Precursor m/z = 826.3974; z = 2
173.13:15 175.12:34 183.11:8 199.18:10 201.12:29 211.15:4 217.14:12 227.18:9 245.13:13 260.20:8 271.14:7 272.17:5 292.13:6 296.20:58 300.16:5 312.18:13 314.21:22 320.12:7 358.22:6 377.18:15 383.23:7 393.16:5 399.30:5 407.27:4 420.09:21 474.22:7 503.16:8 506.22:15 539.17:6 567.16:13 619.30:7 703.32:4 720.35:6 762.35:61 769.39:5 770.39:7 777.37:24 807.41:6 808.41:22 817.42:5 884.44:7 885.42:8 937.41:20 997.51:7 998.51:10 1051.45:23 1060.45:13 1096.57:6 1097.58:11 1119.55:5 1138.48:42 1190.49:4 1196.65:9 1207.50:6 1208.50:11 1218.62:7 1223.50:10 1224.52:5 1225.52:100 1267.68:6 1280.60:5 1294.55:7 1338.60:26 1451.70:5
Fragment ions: a2 at 173.13 | y1 at 175.12 | b2-H2O at 183.11 | internal LL-CO at 199.18 | b2 at 201.12 | internal LL at 227.18 | b3-H2O at 296.20 | b3 at 314.21 | y3 at 377.18 | y4 at 506.22 | y6-NH3 at 703.32 | y6 at 720.35 | y7 at 777.37 | y8 at 937.41 | y9 at 1051.45 | y10 at 1138.48 | y11-H2O at 1207.50 | y11-NH3 at 1208.50 | y11 at 1225.52 | y12 at 1338.60
Proposed peptide: LSLLSSNC(+57.02)GTIESDR
Probability correct: 90%
PTMs: carbamidomethylation on C8
Formula: C66H114N20O27S
Theoretical neutral mass: 1650.7883 Da
Matched intensity: 55%
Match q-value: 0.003
Source protein: CLIP domain-containing serine protease (A0A8R2M857)
Location: 153-167
Protein's organism: Bombyx mori
Neutral mass: 1650.780 Da
Peptide ends: one end was not made by the enzyme
Order not shown by the fragments: L1-S2, T10-I11, S13-D14

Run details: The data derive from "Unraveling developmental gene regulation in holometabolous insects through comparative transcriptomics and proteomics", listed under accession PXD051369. Organism(s): Bombyx mori. Digestion was done with trypsin. The peptide ions were fragmented by HCD; the mass spectrometer was Orbitrap Exploris 480.